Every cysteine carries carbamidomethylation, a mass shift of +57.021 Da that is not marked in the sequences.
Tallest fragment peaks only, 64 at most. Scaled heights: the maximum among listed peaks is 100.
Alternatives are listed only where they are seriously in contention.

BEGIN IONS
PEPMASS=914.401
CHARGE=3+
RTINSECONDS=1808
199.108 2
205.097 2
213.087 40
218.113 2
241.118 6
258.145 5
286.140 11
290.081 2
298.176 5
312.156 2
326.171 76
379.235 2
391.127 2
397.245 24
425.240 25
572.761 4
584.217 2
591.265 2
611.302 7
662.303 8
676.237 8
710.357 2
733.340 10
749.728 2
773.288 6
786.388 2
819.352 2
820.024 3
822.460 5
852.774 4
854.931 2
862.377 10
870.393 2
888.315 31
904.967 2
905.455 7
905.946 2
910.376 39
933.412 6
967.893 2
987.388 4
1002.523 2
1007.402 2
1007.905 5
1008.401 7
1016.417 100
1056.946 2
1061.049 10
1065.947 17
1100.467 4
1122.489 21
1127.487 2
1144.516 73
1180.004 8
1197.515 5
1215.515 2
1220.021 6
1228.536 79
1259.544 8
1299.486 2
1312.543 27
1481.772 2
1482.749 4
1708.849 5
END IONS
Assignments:
213.087,int. PD
258.145,a3
286.140,b3
312.156,int. VPD
326.171,int. PDL
425.240,int. VPDL
572.761,y10(2+)
591.265,y4
611.302,b6
662.303,y5
733.340,y6
773.288,int. PDCRED
819.352,y21(3+)
862.377,y7
910.376,y15(2+)
933.412,y8
967.893,y16(2+)
1007.402,y17-H2O(2+)
1007.905,y17-NH3(2+)
1008.401,y17-NH3(2+) iso1
1016.417,y17(2+)
1056.946,y18-H2O(2+)
1065.947,y18(2+)
1122.489,y19(2+)
1127.487,y10-NH3
1144.516,y10
1180.004,y20(2+)
1220.021,y21-NH3(2+)
1228.536,y21(2+)
1259.544,y11
Top candidate: DAVPDLVPDCREDDPNAEAAQQCR
Estimated confidence: 0.99
Molecular formula: C109H173N35O44S2
Protein match: Lipoprotein (MXAN_2660, Q1D8Z4)
Location: 580-603
Precursor neutral mass: 2740.181 Da

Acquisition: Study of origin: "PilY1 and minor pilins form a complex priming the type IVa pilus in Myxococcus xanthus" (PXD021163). Organism: Myxococcus xanthus DK 1622. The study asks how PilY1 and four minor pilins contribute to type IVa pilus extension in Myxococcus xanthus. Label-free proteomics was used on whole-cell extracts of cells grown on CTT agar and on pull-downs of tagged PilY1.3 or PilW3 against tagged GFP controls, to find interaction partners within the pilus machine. Recorded for this sample: strain: DK1622 derivative. The digestion used trypsin. Spectrometer: Q Exactive.